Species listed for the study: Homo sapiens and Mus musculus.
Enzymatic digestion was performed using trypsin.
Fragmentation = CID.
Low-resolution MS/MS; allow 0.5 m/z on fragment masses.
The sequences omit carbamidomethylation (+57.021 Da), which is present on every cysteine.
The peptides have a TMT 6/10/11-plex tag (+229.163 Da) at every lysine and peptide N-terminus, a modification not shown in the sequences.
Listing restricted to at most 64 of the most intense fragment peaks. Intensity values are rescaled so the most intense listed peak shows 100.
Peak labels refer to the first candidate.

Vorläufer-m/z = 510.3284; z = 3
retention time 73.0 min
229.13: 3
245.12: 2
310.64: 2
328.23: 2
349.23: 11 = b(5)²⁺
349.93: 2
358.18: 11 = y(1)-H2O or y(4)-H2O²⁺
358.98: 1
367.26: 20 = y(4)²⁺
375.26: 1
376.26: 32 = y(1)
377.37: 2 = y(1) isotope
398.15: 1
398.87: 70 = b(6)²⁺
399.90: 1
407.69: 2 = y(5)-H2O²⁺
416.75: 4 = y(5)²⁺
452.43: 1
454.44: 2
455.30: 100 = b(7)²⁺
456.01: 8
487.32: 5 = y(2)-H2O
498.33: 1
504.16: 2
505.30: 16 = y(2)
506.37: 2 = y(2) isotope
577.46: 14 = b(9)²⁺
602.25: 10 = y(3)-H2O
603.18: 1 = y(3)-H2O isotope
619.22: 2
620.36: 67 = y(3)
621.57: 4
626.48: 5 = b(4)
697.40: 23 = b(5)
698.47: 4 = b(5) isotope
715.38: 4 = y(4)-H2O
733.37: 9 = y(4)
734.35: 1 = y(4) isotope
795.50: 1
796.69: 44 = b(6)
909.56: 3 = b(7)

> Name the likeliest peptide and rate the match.
* LVAIAVIDEK 0.95

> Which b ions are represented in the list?
b4, b5, b6, b7 and b9.

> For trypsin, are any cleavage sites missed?
No missed sites.

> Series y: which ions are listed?
y1, y2, y3, y4 and y5.